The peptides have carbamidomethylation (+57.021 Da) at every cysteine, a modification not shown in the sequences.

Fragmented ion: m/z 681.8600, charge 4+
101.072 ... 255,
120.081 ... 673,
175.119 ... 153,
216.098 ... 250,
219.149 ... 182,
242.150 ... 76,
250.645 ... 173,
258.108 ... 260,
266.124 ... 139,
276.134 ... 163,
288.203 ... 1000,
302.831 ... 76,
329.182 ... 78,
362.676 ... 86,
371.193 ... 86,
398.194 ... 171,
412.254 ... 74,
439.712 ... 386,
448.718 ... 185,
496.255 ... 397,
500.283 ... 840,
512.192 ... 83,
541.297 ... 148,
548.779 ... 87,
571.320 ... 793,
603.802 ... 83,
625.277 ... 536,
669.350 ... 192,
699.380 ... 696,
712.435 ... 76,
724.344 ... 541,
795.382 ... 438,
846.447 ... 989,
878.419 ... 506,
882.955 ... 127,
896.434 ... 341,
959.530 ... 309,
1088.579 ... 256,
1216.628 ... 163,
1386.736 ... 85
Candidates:
  HQMDLVATLSQLGLQELFQAPDLR isolated at M+1 (prob. 0.90)
Chemical formula: C120H195N33O37S
Theoretical neutral mass: 2722.4112 Da
Intensity explained: 96%
Bond coverage: 17 of 23
From protein: Alpha-2-antiplasmin (SERPINF2, P08697)
Protein positions: 343-366
Protein's organism: Homo sapiens
Measured neutral mass: 2723.411 Da (M+1 peak)
Order not fixed by the main ion series: H1-Q2, M3-D4, L9-S10, Q11-L12, G13-L14, P21-D22
Peak assignments:
288.203	y_2
846.447	y_7
500.283	y_4
571.320	y_5
699.380	y_6
120.081	imm(F)
724.344	b_6
625.277	b_5
878.419	b_8-H2O
795.382	b_7
496.255	b_9-H2O++
439.712	b_8-H2O++
896.434	b_8
959.530	y_8
258.108	int(QE)
1088.579	y_9
101.072	imm(Q)
216.098	int(SQ)
669.350	b_12++
448.718	b_8++
250.645	y_4++
398.194	b_7++
276.134	int(FQ)
1216.628	y_10
175.119	y_1
266.124	b_2
882.955	b_16++
548.779	b_10++
362.676	b_6++
371.193	int(LQE)
1386.736	y_12
512.192	b_4
603.802	b_11-H2O++
329.182	int(LSQ)
242.150	int(QL)
412.254	int(QLGL)

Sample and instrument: Source organism: Homo sapiens. Experimental condition: material: blood plasma; clinical group: obesity; extract: undepleted plasma digest. The sample was digested using trypsin. The experiment used HCD for fragmentation.